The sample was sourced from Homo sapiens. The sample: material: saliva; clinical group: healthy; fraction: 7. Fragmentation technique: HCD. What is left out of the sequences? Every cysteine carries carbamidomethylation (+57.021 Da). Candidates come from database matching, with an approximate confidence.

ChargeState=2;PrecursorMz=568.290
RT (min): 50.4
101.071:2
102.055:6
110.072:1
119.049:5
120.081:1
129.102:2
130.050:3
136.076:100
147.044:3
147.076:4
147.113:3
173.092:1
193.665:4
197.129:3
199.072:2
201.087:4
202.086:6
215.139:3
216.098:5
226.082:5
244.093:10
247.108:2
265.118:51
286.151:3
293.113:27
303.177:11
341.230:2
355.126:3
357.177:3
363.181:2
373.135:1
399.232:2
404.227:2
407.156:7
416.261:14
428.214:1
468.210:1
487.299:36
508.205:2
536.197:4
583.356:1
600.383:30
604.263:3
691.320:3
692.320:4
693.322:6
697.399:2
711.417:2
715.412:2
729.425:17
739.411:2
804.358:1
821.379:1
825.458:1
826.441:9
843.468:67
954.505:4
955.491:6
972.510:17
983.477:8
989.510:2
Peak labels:
147.076  y1 +Q
303.177  y2 +R
416.261  y3 +L
487.299  y4 +A
600.383  y5 +L
729.425  y6 +E
843.468  y7 +N
972.510  y8 +E
293.113  b2 +YE
407.156  b3 +N
536.197  b4 +E
989.510  b8
130.050  y1-NH3
286.151  y2-NH3
399.232  y3-NH3
583.356  y5-NH3
711.417  y6-H2O
825.458  y7-H2O
826.441  y7-NH3
954.505  y8-H2O
955.491  y8-NH3
265.118  a2
508.205  a4
216.098  int. EN-CO
226.082  int. EN-H2O
244.093  int. EN
341.230  int. ALR
355.126  int. ENE-H2O
357.177  int. NEL
373.135  int. ENE
428.214  int. NELA
101.071  Imm-Q
102.055  Imm-E
136.076  Imm-Y
Likeliest peptide: YENELALRQ [very high]
Mods: none; Formula: C49H78N14O17; Theoretical neutral mass: 1134.5669 Da; Residues the ladder does not order: none